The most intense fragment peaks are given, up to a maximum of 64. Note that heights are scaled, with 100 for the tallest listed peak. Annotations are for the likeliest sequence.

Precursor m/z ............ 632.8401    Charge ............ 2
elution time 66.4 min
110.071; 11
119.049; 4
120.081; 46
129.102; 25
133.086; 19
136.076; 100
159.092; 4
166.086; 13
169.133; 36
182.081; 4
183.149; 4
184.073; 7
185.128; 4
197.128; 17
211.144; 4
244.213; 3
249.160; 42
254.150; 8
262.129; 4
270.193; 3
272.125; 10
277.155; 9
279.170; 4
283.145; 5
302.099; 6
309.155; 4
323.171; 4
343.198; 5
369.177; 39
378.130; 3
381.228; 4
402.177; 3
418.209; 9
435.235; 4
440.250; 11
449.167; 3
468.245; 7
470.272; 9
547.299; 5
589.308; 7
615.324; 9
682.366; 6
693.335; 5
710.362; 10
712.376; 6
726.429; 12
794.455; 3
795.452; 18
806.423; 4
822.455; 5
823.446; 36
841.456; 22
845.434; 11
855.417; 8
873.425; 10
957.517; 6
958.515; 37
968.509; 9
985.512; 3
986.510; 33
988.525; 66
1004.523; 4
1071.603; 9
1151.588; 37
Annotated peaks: 136.076 (Y immonium), 988.525 (y_7), 120.081 (F immonium), 249.160 (a_2), 958.515 (a_7), 1151.588 (y_8), 823.446 (b_6), 986.510 (b_7), 841.456 (y_6), 795.452 (a_6), 166.086 (y_1), 726.429 (y_5), 277.155 (b_2), 547.299 (int(FDRK)), 279.170 (y_2), 806.423 (b_6-NH3)
Candidate: LYFDRKYLF, probability 99%
Precursor error: +0.4 ppm
Share of listed intensity explained: 55%
Backbone bonds with an ion: 7 of 8
Precursor neutral mass: 1263.666 Da
Order taken from the database: R5-K6

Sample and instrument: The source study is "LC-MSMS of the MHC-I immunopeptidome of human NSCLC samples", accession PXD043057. Sample from Homo sapiens. Experimental condition: material: lung tumor tissue; clinical group: non-small cell lung carcinoma; extract: MHC class I immunoprecipitation (W6/32), eluted peptides. Data were acquired on peptides that had not been treated with a protease. Source instrument: orbitrap.